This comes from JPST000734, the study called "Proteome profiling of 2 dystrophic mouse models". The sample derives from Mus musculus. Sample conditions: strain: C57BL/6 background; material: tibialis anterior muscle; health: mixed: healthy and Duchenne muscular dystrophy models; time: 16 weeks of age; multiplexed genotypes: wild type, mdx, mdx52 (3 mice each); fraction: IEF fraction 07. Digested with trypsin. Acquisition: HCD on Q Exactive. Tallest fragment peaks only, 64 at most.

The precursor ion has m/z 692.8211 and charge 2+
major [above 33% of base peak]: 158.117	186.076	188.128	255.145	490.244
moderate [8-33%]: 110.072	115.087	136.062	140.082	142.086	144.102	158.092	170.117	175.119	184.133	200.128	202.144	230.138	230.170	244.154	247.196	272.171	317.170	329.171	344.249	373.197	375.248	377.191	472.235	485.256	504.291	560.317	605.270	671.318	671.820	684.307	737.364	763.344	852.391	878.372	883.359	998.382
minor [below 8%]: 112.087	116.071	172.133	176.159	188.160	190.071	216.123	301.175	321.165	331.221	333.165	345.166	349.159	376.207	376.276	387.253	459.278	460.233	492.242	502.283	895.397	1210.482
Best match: (tmt)-R(cit)DYDDMSPR
Assignment confidence: fairly confident
Mods: a TMT 6/10/11-plex tag on the N-terminus and citrullination on R1
Calculated monoisotopic mass: 1383.6292 Da
Precursor error: -1.1 ppm
Share of listed intensity explained: 35%
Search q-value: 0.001
Organism: Mus musculus
Neutral mass: 1383.628 Da
Explained peaks: 112.087 Imm-R-NH3, 158.092 y1-NH3, 175.119 y1, 230.170 whole tag, 255.145 y2-NH3, 272.171 y2, 387.253 b1, 472.235 y4-H2O, 485.256 b2-NH3, 490.244 y4, 502.283 b2, 605.270 y5, 684.307 precursor-NH3 2+, 763.344 b4-NH3, 878.372 b5-NH3, 883.359 y7, 895.397 b5, 998.382 y8